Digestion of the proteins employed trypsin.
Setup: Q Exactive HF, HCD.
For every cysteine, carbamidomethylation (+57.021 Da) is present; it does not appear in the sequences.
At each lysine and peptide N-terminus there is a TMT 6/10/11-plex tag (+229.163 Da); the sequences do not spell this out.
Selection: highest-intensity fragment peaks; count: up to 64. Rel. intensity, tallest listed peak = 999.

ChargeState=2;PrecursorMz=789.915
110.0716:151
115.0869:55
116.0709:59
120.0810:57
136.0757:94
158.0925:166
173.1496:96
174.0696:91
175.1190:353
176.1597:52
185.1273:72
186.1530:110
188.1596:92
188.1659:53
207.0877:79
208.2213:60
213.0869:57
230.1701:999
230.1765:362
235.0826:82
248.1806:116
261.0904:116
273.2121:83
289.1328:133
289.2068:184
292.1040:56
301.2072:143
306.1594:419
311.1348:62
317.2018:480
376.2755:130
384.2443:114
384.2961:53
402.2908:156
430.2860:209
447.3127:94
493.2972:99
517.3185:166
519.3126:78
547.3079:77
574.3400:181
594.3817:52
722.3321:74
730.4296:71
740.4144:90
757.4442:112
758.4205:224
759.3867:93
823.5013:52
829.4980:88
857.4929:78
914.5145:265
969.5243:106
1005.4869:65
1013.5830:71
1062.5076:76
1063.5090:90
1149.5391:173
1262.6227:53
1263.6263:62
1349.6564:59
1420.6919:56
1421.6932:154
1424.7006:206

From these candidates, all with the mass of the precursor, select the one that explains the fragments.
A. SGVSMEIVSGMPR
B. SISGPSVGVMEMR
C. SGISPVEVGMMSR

SISGPSVGVMEMR, labeled B.

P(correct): 99%
Annotated peaks: 175.1190 y1+ | 306.1594 y2+ | 722.3321 y6+ | 1005.4869 y9+ | 1062.5076 y10+ | 1149.5391 y11+ | 1262.6227 y12+ | 317.2018 b1+ | 430.2860 b2+ | 517.3185 b3+ | 574.3400 b4+ | 758.4205 b6+ | 857.4929 b7+ | 914.5145 b8+ | 1013.5830 b9+ | 158.0925 y1-NH3+ | 289.1328 y2-NH3+ | 740.4144 b6-H2O+ | 289.2068 a1+ | 402.2908 a2+ | 730.4296 a6+ | 829.4980 a7+ | 261.0904 ME internal | 230.1701 cleaved tag | 1063.5090 y10+ M+1 | 1263.6263 y12+ M+1